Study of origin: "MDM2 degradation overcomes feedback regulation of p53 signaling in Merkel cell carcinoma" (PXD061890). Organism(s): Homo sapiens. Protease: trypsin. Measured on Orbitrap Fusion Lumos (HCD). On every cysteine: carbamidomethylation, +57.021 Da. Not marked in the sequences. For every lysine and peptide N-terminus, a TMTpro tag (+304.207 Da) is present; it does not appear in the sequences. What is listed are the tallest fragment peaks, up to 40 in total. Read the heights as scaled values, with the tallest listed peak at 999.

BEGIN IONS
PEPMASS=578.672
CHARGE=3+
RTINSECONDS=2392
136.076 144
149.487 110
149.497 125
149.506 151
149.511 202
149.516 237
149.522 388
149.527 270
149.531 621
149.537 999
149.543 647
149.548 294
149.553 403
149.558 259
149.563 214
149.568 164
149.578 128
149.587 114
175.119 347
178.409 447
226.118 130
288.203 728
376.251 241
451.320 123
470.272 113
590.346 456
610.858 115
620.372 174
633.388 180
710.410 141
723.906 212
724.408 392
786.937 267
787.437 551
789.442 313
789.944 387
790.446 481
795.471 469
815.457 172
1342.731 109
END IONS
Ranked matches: {"APFYRPLAPELR": "99%"}
Cleavages seen: 6 of 11
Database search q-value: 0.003
From protein: RCC1 domain-containing protein 1 (RCCD1, A6NED2)
Residues: 148-159
Protein's organism: Homo sapiens
Residues the ladder does not order: P2-F3, Y4-R5, P6-A8, P9-E10
Ions assigned: 288.203: y2, 795.471: y7, 175.119: y1, 376.251: b1, 723.906: b10++, 620.372: b3, 136.076: imm(Y), 610.858: b8++, 470.272: b5++